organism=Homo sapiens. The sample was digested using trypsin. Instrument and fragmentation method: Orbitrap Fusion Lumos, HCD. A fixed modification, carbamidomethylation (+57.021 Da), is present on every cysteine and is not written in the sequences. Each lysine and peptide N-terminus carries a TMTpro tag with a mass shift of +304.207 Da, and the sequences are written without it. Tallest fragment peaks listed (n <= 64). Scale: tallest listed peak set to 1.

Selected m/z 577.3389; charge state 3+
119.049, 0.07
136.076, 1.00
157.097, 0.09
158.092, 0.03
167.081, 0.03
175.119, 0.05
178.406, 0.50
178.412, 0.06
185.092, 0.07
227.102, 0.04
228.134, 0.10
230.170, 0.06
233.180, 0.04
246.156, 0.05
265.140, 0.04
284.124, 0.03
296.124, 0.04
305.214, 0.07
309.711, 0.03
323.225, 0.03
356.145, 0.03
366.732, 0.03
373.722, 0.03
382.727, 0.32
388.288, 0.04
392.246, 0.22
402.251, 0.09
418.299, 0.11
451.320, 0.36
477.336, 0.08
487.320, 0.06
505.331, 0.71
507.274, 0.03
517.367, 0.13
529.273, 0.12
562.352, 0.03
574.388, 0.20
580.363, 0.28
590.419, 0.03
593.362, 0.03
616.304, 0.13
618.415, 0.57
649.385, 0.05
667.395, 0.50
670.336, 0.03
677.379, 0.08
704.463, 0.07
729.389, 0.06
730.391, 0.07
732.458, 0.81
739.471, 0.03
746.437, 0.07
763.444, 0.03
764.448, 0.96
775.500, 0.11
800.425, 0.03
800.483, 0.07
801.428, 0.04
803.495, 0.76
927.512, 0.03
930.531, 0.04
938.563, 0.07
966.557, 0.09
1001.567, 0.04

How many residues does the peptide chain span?
It contains 10 residues.

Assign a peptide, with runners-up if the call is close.
SILNAYPSEK
How sure: 99%

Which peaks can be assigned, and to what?
136.076 -> imm. Y, 764.448 -> y4, 732.458 -> b4, 803.495 -> b5, 505.331 -> b2, 618.415 -> b3, 667.395 -> y3, 451.320 -> y1, 382.727 -> y4(2+), 580.363 -> y2, 392.246 -> b1, 775.500 -> a5, 228.134 -> internal LN, 157.097 -> internal PS-CO, 966.557 -> b6, 477.336 -> a2, 185.092 -> internal PS, 704.463 -> a4, 938.563 -> a6, 746.437 -> y4-H2O, 305.214 -> intact tag, 487.320 -> b2-H2O, 649.385 -> y3-H2O, 590.419 -> a3, 167.081 -> internal PS-H2O, 562.352 -> y2-H2O, 927.512 -> y5, 373.722 -> y4-H2O(2+)

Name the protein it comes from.
Sacsin (SACS, Q9NZJ4), residues 2534 to 2543.